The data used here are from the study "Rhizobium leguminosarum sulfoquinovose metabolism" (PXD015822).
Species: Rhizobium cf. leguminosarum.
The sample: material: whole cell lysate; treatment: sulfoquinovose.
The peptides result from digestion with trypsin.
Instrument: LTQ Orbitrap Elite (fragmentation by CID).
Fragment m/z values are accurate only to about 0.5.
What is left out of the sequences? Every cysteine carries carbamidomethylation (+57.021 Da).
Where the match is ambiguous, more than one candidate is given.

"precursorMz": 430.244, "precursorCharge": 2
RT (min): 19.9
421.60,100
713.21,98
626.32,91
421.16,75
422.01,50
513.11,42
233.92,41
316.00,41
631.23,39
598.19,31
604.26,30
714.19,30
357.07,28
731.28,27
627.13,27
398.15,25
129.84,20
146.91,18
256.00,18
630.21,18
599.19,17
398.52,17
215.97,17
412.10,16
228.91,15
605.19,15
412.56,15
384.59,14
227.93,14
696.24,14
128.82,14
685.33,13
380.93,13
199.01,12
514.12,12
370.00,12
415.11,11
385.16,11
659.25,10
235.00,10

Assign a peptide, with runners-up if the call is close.
RVPCLSK [0.90]

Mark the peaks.
a1 or y1-H2O = 128.82, y1 = 146.91, y2-H2O = 215.97, a2 = 227.93, y2 = 233.92, b2 = 256.00, precursor-H2O++ = 421.16, b4 = 513.11, b4 isotope = 514.12, y5 = 604.26, y5 isotope = 605.19, b5 = 626.32, b5 isotope = 627.13, b6-NH3 = 696.24, b6 = 713.21, b6 isotope = 714.19

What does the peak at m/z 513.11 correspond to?
It is b4 at m/z 513.11: the first 4 residues (RVPC), charge 1+.

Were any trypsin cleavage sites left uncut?
Cleavage did not occur after R1; the total is 1.